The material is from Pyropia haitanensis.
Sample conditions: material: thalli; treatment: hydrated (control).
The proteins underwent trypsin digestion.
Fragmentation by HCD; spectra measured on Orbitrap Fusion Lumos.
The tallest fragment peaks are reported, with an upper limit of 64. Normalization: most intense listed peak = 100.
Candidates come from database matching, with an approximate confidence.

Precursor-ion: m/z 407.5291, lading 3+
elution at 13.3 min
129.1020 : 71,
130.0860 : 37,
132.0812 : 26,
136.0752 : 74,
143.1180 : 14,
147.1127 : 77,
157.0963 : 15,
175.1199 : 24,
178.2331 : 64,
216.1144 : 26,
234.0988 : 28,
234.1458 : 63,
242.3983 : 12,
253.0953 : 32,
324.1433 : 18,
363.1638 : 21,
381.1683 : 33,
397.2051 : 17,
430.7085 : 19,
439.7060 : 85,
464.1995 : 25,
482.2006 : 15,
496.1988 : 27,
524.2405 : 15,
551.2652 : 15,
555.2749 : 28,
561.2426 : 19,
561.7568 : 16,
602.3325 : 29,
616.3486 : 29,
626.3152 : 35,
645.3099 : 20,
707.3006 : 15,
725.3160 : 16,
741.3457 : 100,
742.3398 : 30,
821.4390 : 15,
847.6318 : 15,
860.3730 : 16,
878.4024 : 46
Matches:
* VGWHDAGTYSK, 0.99
PTMs: none | Chemical formula: C55H77N15O17 | Precursor error: +2.7 ppm | Matched intensity: 59% | Bonds covered: 8 of 10
Assigned peaks: y(7) at 741.35, y(8)^2 at 439.71, y(1) at 147.11, imm(Y) at 136.08, a(2) at 129.10, y(2) at 234.15, y(8) at 878.40, y(1)-NH3 at 130.09, y(6) at 626.32, internal GWH at 381.17, internal HD at 253.10, y(5) at 555.27, internal WH at 324.14, y(3) at 397.21, y(8)-H2O at 860.37, y(9)-NH3^2 at 524.24, b(2) at 157.10